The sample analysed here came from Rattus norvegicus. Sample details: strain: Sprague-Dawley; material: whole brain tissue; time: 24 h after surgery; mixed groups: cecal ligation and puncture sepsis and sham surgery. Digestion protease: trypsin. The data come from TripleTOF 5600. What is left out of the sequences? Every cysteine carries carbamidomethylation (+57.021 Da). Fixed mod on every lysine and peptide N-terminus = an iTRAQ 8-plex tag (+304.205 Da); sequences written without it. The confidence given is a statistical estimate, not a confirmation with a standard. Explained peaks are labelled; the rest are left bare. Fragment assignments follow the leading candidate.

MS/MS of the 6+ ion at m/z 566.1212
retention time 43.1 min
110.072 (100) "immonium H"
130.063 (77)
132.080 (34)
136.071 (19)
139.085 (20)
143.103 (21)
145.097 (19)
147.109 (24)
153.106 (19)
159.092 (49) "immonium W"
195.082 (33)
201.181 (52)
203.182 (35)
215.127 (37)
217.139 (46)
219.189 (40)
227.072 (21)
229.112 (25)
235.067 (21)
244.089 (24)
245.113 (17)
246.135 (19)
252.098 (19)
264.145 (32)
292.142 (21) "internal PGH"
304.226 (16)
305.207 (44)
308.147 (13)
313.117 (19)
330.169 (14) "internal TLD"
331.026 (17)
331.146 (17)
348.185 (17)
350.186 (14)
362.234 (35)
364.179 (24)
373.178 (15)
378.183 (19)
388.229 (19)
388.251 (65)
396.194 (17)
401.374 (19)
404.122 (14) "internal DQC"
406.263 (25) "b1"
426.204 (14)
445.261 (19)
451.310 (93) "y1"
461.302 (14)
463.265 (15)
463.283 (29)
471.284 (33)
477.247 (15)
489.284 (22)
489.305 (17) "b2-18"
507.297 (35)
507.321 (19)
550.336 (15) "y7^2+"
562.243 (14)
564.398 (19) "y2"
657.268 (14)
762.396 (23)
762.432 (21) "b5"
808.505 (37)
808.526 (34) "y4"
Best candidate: TTPTGWTLDQCIQTGVDNPGHPFIK
Estimated confidence: 90%
Lower-ranked matches: none in contention
Modified residues: only the fixed ones
Formula: C137[13C]14H235N39[15N]2O45S
Mass error: -19.3 ppm
Bond coverage: 6 of 24
Observed mass: 3390.684 Da